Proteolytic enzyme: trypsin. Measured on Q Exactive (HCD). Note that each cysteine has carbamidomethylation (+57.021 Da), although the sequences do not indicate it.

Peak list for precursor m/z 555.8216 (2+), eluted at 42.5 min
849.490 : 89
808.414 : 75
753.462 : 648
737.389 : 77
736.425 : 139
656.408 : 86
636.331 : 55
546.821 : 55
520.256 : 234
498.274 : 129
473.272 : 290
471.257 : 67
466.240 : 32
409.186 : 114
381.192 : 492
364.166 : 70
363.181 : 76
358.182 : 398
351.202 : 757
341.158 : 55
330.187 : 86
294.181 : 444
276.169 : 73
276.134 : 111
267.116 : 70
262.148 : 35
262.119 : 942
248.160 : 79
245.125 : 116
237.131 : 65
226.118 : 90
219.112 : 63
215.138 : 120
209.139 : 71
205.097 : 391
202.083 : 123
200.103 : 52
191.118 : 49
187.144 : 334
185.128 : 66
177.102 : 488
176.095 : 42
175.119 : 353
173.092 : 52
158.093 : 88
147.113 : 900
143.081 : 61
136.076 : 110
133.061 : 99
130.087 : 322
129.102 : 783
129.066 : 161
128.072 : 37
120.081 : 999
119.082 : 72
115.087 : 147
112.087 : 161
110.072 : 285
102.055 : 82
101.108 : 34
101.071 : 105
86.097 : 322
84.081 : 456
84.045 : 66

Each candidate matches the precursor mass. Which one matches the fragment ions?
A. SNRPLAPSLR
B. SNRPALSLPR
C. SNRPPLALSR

The peptide is SNRPPLALSR (C). Matched b and y ions by option: 6 for A, 5 for B and 8 for C.

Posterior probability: 99%
What each peak is:
- y1, 175.119
- y2, 262.148
- y6, 656.408
- y7, 753.462
- b2, 202.083
- b3, 358.182
- b7, 736.425
- b8, 849.490
- y1-NH3, 158.093
- y2-NH3, 245.125
- b3-NH3, 341.158
- a3, 330.187
- prec-H2O 2+, 546.821
- immonium L/I, 86.097
- immonium R-NH3, 112.087